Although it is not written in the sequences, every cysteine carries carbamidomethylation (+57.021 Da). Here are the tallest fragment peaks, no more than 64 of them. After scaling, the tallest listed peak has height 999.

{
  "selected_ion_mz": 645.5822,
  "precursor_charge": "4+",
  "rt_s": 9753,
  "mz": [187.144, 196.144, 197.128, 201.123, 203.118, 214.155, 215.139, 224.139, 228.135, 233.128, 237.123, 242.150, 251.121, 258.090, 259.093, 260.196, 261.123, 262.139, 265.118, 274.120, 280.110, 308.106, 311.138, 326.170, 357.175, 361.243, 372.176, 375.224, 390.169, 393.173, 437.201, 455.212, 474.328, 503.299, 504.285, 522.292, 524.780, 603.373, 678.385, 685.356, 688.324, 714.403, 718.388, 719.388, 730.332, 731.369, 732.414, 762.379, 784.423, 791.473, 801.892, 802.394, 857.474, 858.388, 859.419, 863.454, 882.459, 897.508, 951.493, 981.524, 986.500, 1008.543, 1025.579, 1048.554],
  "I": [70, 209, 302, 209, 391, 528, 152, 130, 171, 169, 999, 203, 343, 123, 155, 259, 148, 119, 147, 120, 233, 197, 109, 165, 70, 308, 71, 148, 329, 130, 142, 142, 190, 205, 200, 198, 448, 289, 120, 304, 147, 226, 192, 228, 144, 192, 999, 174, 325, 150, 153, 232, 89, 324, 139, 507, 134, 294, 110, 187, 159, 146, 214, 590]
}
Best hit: FMNSHLQKPYEINLMEELTLK at M+1 [0.90]
Molecular formula: C116H184N28O34S2
Calculated mass: 2577.2971 Da
Cleavages seen: 12 of 20
Species: Homo sapiens
Observed mass: 2578.300 Da (M+1 peak)
Order not fixed by the main ion series: F1-H5, P9-E11, I12-N13, L20-K21
Ion assignments: [(251.121, "a2"), (260.196, "y2"), (357.175, "internal EIN"), (361.243, "y3"), (372.176, "internal EEL"), (390.169, "internal PYE"), (474.328, "y4"), (603.373, "y5"), (688.324, "b11++"), (714.403, "y6-H2O"), (730.332, "b6"), (732.414, "y6"), (801.892, "b13++"), (802.394, "b13++ isotope"), (858.388, "b7"), (863.454, "y7"), (981.524, "y16++"), (986.500, "b8")]

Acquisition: The sample was sourced from Homo sapiens. Protease for the digest: trypsin. MS2 fragmentation method: HCD.